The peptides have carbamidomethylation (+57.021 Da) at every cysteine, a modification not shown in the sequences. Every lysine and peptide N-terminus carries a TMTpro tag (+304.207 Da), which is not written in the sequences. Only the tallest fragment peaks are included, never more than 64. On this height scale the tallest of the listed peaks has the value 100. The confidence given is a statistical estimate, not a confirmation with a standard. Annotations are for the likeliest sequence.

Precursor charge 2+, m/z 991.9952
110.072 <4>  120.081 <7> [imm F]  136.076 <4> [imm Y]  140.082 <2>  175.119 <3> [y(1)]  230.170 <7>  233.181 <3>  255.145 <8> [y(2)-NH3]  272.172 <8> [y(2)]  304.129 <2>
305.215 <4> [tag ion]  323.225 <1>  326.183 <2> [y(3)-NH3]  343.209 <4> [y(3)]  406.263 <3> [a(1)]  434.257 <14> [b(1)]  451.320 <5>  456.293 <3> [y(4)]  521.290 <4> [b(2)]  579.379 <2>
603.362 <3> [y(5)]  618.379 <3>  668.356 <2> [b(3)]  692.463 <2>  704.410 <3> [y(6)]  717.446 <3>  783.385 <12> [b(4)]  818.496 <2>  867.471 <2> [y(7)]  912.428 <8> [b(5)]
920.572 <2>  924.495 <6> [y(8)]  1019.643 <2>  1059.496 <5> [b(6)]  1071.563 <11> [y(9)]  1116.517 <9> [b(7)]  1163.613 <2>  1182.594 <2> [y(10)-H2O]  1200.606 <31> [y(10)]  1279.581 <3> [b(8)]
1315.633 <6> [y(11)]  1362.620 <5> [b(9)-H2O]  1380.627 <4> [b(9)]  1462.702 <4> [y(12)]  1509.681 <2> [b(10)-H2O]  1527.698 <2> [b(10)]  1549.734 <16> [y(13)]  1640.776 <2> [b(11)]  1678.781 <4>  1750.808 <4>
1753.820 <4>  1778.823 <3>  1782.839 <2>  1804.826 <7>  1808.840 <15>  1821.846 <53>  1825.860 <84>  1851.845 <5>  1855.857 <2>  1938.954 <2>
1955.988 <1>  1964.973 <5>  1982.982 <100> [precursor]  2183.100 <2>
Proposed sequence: ESFDEFGYTFLAPR
Confidence: 0.99
Modifications: only the fixed ones | Chemical formula: C87[13C]7H132N18[15N]2O27 | Mass error: +0.6 ppm | Bonds covered: 13 of 13 | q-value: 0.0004 | Measured neutral mass: 1981.976 Da

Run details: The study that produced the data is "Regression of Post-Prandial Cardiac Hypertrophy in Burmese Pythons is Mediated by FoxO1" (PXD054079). This one is from Python bivittatus. Conditions of this sample: material: heart ventricle tissue; mixed: pooled feeding timepoints (TMT multiplex). The protein sample was treated with trypsin for digestion. Instrument of acquisition: Q Exactive HF-X. Where isotope peaks gave a fragment's charge, it was converted to its singly charged m/z.